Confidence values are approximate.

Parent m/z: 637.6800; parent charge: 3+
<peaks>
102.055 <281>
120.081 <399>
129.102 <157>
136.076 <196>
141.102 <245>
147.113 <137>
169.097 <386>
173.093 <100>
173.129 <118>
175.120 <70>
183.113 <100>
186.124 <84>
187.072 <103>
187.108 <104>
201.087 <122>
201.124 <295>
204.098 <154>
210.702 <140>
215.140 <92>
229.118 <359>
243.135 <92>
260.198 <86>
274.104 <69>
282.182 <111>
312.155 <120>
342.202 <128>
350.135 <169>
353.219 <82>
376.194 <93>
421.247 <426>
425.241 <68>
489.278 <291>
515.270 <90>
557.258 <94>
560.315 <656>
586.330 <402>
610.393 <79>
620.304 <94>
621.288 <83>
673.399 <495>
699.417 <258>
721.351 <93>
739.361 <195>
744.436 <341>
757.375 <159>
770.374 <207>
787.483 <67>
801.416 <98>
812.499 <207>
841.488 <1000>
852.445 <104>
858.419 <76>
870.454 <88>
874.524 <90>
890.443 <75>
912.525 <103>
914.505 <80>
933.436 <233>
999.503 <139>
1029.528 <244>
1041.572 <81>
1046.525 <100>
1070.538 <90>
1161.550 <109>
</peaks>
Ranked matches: {"LPDVSASSLEAPAIAINSR": 0.98}
Modifications: none; Elemental formula: C82H139N23O29; Monoisotopic mass: 1910.0109 Da; Precursor error: +3.8 ppm; Share of listed intensity explained: 44%; Bonds covered: 11 of 18; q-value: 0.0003; Observed mass: 1910.018 Da; Peptide ends: one end was not made by the enzyme
Fragment matches:
- 102.055: E immonium
- 175.120: y1
- 282.182: internal PAI
- 312.155: internal PDV
- 353.219: internal APAI
- 376.194: y3
- 421.247: y8(2+)
- 425.241: b4
- 489.278: y4
- 557.258: internal PDVSAS
- 560.315: y5
- 673.399: y6
- 739.361: b8-H2O
- 744.436: y7
- 757.375: b8
- 841.488: y8
- 852.445: b9-H2O
- 870.454: b9
- 912.525: y9
- 999.503: b10
- 1041.572: y10
- 1070.538: b11

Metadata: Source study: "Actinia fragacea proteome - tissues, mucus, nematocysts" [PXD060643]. Sample species: Actinia fragacea. Recorded for this sample: extract: SDT buffer protein extract, trypsin digest. Cleaved with trypsin. Acquired on Q Exactive HF with HCD.